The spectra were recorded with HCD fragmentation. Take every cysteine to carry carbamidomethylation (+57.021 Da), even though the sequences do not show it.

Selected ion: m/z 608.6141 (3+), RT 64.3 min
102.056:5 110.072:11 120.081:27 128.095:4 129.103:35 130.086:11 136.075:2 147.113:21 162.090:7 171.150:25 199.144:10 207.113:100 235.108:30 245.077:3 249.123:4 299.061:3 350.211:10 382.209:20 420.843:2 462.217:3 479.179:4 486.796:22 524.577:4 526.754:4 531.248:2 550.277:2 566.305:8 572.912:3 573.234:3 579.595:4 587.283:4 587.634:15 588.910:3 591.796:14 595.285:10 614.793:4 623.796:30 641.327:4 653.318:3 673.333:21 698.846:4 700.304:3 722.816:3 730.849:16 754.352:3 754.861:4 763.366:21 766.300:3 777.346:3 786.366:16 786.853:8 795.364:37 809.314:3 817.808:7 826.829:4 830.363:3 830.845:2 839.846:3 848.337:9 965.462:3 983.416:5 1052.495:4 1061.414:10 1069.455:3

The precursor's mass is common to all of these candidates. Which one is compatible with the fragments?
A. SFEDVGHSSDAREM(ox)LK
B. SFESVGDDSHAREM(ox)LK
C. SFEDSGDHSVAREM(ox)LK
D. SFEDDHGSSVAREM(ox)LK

A, which is SFEDVGHSSDAREM(ox)LK.

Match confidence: 99%
Peaks accounted for:
immonium E 102.056
immonium H 110.072
immonium F 120.081
y1-H2O 129.103
y1-NH3 130.086
y1 147.113
a2 207.113
b2 235.108
internal ED 245.077
y6-CH4SO^2+ 350.211
y6^2+ 382.209
b4 479.179
y9^2+ 526.754
parent-CH4SO^3+ 587.283
y11-CH4SO^2+ 591.796
y10^2+ 595.285
y11-H2O^2+ 614.793
y11^2+ 623.796
y12-CH4SO^2+ 641.327
y12^2+ 673.333
y13-CH4SO^2+ 698.846
b13-H2O^2+ 700.304
y13^2+ 730.849
y14-CH4SO^2+ 763.366
y14-H2O^2+ 786.366
y14-NH3^2+ 786.853
y14^2+ 795.364
b15-H2O^2+ 830.363
b15-NH3^2+ 830.845
y8 965.462
y9 1052.495
b10 1061.414